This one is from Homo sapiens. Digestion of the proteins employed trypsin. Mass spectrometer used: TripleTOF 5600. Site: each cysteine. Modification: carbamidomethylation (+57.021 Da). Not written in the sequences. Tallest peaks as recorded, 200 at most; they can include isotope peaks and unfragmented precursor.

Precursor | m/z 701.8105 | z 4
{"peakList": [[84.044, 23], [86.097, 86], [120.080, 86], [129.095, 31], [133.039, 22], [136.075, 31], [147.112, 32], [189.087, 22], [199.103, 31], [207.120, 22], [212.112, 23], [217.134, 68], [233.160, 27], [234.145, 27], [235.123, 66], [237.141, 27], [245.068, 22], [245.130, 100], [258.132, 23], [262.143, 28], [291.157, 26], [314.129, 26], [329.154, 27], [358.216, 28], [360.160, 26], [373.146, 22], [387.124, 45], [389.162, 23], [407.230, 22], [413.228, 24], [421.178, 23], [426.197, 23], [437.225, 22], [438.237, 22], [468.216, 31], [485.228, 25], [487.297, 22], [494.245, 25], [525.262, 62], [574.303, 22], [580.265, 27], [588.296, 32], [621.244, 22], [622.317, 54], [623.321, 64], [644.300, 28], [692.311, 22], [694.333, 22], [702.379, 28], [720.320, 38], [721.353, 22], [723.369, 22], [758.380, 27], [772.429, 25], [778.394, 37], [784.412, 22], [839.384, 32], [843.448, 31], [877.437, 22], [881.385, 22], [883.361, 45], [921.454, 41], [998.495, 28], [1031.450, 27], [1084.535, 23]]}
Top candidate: TDPFIFPECPHVYFCGNTPSFGSK
Estimated probability: 90%
Modified residues: only the fixed ones
Calculated monoisotopic mass: 2803.2411 Da
Error: -10.0 ppm
Matched intensity: 26%
Bonds covered: 8 of 23
Neutral mass: 2803.213 Da
Order not shown by the fragments: T1-P3, F4-F6, P7-N17, F21-G22
Annotation: 147.112 [y1], 234.145 [y2], 438.237 [y4], 525.262 [y5], 622.317 [y6], 723.369 [y7], 314.129 [b3], 721.353 [b6], 189.087 [a2], 621.244 [internal PECPH], 84.044 [Imm-E-H2O], 86.097 [Imm-L/I], 120.080 [Imm-F], 136.075 [Imm-Y]